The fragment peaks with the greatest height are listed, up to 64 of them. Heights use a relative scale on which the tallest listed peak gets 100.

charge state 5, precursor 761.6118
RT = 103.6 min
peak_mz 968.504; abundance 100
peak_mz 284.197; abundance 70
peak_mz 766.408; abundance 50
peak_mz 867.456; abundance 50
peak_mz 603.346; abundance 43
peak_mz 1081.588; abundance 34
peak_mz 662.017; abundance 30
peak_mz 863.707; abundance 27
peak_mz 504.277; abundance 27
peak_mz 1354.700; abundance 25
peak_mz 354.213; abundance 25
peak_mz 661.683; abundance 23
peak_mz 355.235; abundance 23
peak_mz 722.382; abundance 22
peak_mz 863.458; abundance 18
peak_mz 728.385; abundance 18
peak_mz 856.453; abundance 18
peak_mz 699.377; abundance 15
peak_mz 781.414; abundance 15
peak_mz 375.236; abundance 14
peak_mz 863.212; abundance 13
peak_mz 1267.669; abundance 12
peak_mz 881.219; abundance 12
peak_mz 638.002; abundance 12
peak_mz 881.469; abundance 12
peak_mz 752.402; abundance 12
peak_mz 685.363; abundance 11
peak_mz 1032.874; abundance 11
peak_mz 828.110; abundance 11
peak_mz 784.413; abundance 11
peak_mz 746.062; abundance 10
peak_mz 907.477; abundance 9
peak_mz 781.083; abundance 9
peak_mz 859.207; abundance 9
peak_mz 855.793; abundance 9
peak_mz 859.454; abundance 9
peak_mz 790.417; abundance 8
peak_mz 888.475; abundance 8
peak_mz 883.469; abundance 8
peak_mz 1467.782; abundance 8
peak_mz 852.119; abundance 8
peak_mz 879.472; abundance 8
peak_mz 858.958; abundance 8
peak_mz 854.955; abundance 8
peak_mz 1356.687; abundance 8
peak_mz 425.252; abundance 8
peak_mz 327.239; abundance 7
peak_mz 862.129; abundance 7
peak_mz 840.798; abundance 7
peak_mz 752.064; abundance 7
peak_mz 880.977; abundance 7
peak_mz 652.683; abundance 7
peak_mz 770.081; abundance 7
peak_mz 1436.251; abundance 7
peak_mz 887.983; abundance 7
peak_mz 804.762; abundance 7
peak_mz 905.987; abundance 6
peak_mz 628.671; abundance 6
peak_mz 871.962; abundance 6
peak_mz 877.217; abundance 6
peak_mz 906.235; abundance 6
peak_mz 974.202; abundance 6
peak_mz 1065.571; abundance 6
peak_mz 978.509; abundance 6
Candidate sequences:
- ALVAPAGKPQPALLEQHQHAAHALSWLTTYVESIR (prob. 90%)
Mods: none
Calculated mass: 3803.0271 Da
Error: -1.2 ppm
Matched intensity: 50%
Cleavages seen: 14 of 34
From protein: Acyl-CoA dehydrogenase (Pden_2840, A1B5Y0)
Residues: 39-73
Fragment ions:
peak_mz 968.504; abundance 100; annotation y8+
peak_mz 284.197; abundance 70; annotation b3+
peak_mz 766.408; abundance 50; annotation y6+
peak_mz 867.456; abundance 50; annotation y7+
peak_mz 603.346; abundance 43; annotation y5+
peak_mz 1081.588; abundance 34; annotation y9+
peak_mz 662.017; abundance 30; annotation ?
peak_mz 863.707; abundance 27; annotation ?
peak_mz 504.277; abundance 27; annotation y4+
peak_mz 1354.700; abundance 25; annotation y11+
peak_mz 354.213; abundance 25; annotation int. KPQ
peak_mz 661.683; abundance 23; annotation ?
peak_mz 355.235; abundance 23; annotation b4+
peak_mz 722.382; abundance 22; annotation ?
peak_mz 863.458; abundance 18; annotation ?
peak_mz 728.385; abundance 18; annotation ?
peak_mz 856.453; abundance 18; annotation ?
peak_mz 699.377; abundance 15; annotation ?
peak_mz 781.414; abundance 15; annotation ?
peak_mz 375.236; abundance 14; annotation y3+
peak_mz 863.212; abundance 13; annotation ?
peak_mz 1267.669; abundance 12; annotation y10+
peak_mz 881.219; abundance 12; annotation ?
peak_mz 638.002; abundance 12; annotation ?
peak_mz 881.469; abundance 12; annotation ?
peak_mz 752.402; abundance 12; annotation ?
peak_mz 685.363; abundance 11; annotation ?
peak_mz 1032.874; abundance 11; annotation y27+++
peak_mz 828.110; abundance 11; annotation ?
peak_mz 784.413; abundance 11; annotation ?
peak_mz 746.062; abundance 10; annotation ?
peak_mz 907.477; abundance 9; annotation ?
peak_mz 781.083; abundance 9; annotation ?
peak_mz 859.207; abundance 9; annotation ?
peak_mz 855.793; abundance 9; annotation ?
peak_mz 859.454; abundance 9; annotation ?
peak_mz 790.417; abundance 8; annotation ?
peak_mz 888.475; abundance 8; annotation ?
peak_mz 883.469; abundance 8; annotation ?
peak_mz 1467.782; abundance 8; annotation y12+
peak_mz 852.119; abundance 8; annotation ?
peak_mz 879.472; abundance 8; annotation ?
peak_mz 858.958; abundance 8; annotation ?
peak_mz 854.955; abundance 8; annotation ?
peak_mz 1356.687; abundance 8; annotation ?
peak_mz 425.252; abundance 8; annotation ?
peak_mz 327.239; abundance 7; annotation a4+
peak_mz 862.129; abundance 7; annotation ?
peak_mz 840.798; abundance 7; annotation ?
peak_mz 752.064; abundance 7; annotation ?
peak_mz 880.977; abundance 7; annotation ?
peak_mz 652.683; abundance 7; annotation ?
peak_mz 770.081; abundance 7; annotation ?
peak_mz 1436.251; abundance 7; annotation y25++
peak_mz 887.983; abundance 7; annotation ?
peak_mz 804.762; abundance 7; annotation ?
peak_mz 905.987; abundance 6; annotation ?
peak_mz 628.671; abundance 6; annotation ?
peak_mz 871.962; abundance 6; annotation ?
peak_mz 877.217; abundance 6; annotation ?
peak_mz 906.235; abundance 6; annotation ?
peak_mz 974.202; abundance 6; annotation ?
peak_mz 1065.571; abundance 6; annotation ?
peak_mz 978.509; abundance 6; annotation ?

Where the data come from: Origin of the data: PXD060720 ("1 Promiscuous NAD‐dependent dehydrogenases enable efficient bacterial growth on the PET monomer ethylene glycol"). organism=Paracoccus denitrificans SD1. The sample: material: cells. Digested with trypsin. Spectra from Orbitrap Exploris 480, fragmentation method HCD.